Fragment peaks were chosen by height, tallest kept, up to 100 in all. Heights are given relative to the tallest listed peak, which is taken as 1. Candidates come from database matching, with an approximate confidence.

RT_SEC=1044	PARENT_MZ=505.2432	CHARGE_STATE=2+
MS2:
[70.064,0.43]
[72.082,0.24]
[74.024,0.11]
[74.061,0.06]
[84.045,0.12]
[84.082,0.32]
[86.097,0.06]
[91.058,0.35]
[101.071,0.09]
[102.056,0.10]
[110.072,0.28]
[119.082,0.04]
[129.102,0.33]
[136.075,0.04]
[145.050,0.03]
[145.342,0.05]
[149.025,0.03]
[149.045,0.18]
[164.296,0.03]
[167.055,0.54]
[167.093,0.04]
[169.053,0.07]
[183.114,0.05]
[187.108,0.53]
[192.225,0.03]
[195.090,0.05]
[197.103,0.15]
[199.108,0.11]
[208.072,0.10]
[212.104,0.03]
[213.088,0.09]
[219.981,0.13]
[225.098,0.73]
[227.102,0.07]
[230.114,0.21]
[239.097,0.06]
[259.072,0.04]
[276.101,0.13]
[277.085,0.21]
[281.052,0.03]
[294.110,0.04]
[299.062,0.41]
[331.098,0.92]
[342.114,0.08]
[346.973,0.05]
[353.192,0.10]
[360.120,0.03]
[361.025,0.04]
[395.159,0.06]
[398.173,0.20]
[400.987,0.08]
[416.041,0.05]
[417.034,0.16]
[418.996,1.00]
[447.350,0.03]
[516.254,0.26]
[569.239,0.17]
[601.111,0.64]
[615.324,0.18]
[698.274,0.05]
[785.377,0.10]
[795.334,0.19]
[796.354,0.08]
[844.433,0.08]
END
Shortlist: {"SHKYVTQM(ox)": 0.99}
Chemical formula: C43H68N12O14S
Monoisotopic mass: 1008.4699 Da
Backbone bonds with an ion: 6 of 7
Protein match: Muscleblind-like protein 1 (MBNL1, Q9NR56)
Residues: 381-388
Species: Homo sapiens
Residues the ladder does not order: S1-H2
Peak annotations:
72.082,imm V
74.061,imm T
84.045,imm Q-NH3
84.082,imm K-NH3
101.071,imm Q
102.056,y_1-CH4SO+
110.072,imm H
136.075,imm Y
197.103,a_2+
225.098,b_2+
230.114,y_2-CH4SO+
276.101,y_2-H2O+
277.085,y_2-NH3+
294.110,y_2+
353.192,b_3+
395.159,y_3+
516.254,b_4+
615.324,b_5+
785.377,y_6+
844.433,b_7+

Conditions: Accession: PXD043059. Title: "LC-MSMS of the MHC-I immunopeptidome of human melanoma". The sample was taken from Homo sapiens. Sample conditions: extract: MHC class I immunoprecipitated peptides. Was there a digestion step? No, the peptides were measured without protease treatment. Source instrument: orbitrap.